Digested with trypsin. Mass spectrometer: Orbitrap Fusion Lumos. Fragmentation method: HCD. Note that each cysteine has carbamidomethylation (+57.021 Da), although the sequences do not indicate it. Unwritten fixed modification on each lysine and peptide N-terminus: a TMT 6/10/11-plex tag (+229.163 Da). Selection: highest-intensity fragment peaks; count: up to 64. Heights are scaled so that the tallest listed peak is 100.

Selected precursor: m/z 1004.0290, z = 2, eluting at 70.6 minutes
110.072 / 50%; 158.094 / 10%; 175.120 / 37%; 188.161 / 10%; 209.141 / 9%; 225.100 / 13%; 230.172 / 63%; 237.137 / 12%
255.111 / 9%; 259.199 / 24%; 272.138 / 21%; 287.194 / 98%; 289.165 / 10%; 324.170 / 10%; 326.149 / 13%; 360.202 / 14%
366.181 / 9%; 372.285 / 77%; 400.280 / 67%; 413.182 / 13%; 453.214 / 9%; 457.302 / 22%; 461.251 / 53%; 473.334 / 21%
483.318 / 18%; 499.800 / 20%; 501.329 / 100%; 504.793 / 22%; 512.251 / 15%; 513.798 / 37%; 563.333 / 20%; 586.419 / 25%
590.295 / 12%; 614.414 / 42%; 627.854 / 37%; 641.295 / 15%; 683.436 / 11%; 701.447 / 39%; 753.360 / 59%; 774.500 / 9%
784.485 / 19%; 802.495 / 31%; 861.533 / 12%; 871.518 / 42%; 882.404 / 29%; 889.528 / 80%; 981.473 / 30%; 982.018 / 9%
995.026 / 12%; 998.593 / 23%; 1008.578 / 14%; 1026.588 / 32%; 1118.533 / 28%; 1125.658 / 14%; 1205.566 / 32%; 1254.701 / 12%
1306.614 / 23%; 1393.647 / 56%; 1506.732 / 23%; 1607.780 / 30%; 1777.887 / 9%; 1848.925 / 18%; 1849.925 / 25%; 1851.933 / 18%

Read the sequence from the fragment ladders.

Neutral mass 2006.043 Da (precursor m/z 1004.0290, 2+).

y fragments, read from the C-terminus, starting with one water and one proton (19.018):
y1 175.120: +156.102 = R
y2 289.165: +114.045 = N
y3 360.202: +71.037 = A
y4 461.251: +101.049 = T
y5 590.295: +129.044 = E
y6 753.360: +163.065 = Y
y7 882.404: +129.044 = E
y8 981.473: +99.069 = V
y9 1118.533: +137.060 = H
y10 1205.566: +87.033 = S
y11 1306.614: +101.048 = T
y12 1393.647: +87.033 = S
y13 1506.732: +113.085 = L/I
y14 1607.780: +101.048 = T
The gap from the last y ion to the whole peptide (MH+) is 399.27, which corresponds to a gap that may be A + V, or G + L/I, after taking off the terminal +229.16 (this step gives no order)

In the b series, reading runs from the N-terminus and begins at a proton (1.007):
b1 287.194: +286.187 = G with the terminal +229.16
b2 400.280: +113.086 = L/I
b3 501.329: +101.049 = T
b4 614.414: +113.085 = L/I
b5 701.447: +87.033 = S
b6 802.495: +101.048 = T
b7 889.528: +87.033 = S
b8 1026.588: +137.060 = H
b9 1125.658: +99.070 = V
b10 1254.701: +129.043 = E

The peptide assignment is GITISTSHVEYETANR, for which the calculated mass is 2006.027 Da. The mass differences alone cannot distinguish L from I.

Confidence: 99%
Assigned peaks: 110.072 = immonium H | 158.094 = y1-NH3 | 175.120 = y1 | 209.141 = int HV-CO | 225.100 = int SH | 230.172 = cleaved tag | 237.137 = int HV | 259.199 = a1 | 272.138 = y2-NH3 | 287.194 = b1 | 289.165 = y2 | 324.170 = int SHV | 326.149 = int TSH | 360.202 = y3 | 366.181 = int HVE | 372.285 = a2 | 400.280 = b2 | 413.182 = int STSH | 453.214 = int SHVE | 461.251 = y4 | 473.334 = a3 | 483.318 = b3-H2O | 501.329 = b3 | 504.793 = b8-H2O 2+ | 513.798 = b8 2+ | 563.333 = b9 2+ | 586.419 = a4 | 590.295 = y5 | 614.414 = b4 | 627.854 = b10 2+ | 683.436 = b5-H2O | 701.447 = b5 | 753.360 = y6 | 774.500 = a6 | 784.485 = b6-H2O | 802.495 = b6 | 861.533 = a7 | 871.518 = b7-H2O | 882.404 = y7 | 889.528 = b7 | 981.473 = y8 | 995.026 = parent-H2O 2+ | 998.593 = a8 | 1008.578 = b8-H2O | 1026.588 = b8 | 1118.533 = y9 | 1125.658 = b9 | 1205.566 = y10 | 1254.701 = b10 | 1306.614 = y11 | 1393.647 = y12 | 1506.732 = y13 | 1607.780 = y14